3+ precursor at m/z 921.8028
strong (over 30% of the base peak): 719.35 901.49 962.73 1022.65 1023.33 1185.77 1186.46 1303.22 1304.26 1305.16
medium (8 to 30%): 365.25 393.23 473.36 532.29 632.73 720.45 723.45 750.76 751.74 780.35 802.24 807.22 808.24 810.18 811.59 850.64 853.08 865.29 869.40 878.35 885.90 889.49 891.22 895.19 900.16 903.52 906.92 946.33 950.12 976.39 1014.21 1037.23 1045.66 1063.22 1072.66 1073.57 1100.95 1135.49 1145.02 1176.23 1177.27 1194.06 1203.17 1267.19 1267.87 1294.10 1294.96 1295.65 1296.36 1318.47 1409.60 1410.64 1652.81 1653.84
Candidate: [TMT6plex]-YPEC[Carbamidomethyl]GNLLLRPSGDGADGVSVTTR
Confidence in the match: 0.99
Modifications: a TMT 6/10/11-plex tag on the N-terminus and carbamidomethylation on C4 | Error: +0.2 ppm | Matched intensity: 42% | Cleavages seen: 7 of 23 | Protein: Signal-transducing adaptor protein 2 (STAP2, Q9UGK3) | Protein positions: 169-192 | Taxon: Homo sapiens | Precursor neutral mass: 2762.387 Da | Stretches of unproven order: P2-R10, P11-D14, G15-D17, G18-V19, T22-R24
Matched peaks: [(365.25, "a1"), (393.23, "b1"), (719.35, "y7"), (720.45, "y7 iso1"), (723.45, "b10^2"), (901.49, "b14^2"), (962.73, "y10"), (1014.21, "b17-18^2"), (1022.65, "b17^2"), (1100.95, "b19^2"), (1135.49, "b20-18^2"), (1145.02, "b20^2"), (1186.46, "y23^2"), (1194.06, "b21^2"), (1318.47, "y14")]

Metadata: Sample origin: Homo sapiens. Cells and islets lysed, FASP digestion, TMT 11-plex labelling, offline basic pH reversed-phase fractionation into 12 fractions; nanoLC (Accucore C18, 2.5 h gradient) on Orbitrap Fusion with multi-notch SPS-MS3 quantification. The sample: run type: fraction series; material: hiPSC-derived pancreatic endocrine cells and adult pancreatic islets (mixed in TMT pool); extract: basic pH reversed-phase peptide fraction. The peptides come from proteins digested with trypsin. The spectra come from Orbitrap Fusion, and fragmentation was by CID. MS2 resolution: low (0.5 m/z tolerance).